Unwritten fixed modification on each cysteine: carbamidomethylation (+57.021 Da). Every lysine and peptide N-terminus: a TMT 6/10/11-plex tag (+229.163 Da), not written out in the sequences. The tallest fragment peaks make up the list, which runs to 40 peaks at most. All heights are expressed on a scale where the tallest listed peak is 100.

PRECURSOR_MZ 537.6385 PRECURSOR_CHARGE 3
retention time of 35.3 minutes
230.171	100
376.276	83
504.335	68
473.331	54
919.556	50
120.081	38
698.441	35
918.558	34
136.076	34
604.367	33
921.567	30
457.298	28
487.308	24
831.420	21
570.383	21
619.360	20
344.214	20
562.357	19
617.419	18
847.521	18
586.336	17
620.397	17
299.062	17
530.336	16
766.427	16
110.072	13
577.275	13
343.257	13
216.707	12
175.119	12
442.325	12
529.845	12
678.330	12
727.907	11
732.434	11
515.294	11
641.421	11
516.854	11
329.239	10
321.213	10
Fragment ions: 376.276 (y1 +K), 504.335 (y2 +Q), 619.360 (y3 +D), 766.427 (y4 +F), 329.239 (b1 +V), 442.325 (b2 +I), 570.383 (b3 +Q), 641.421 (b4 +A), 698.441 (b5 +G), 487.308 (y2-NH3), 120.081 (immonium F), 230.171 (cleaved tag)
Best hit: VIQAGM[+15.9949]FDQK
Confidence: 99%
Modifications: oxidation on M6
Elemental formula: C66[13C]8H121N15[15N]2O20S
Precursor error: +2.1 ppm
Bond coverage: 9 of 9

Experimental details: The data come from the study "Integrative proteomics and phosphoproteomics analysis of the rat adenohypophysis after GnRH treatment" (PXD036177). Taxon: Rattus norvegicus. Proteins were digested with trypsin. Fragmentation was carried out by HCD, with Q Exactive HF as the instrument.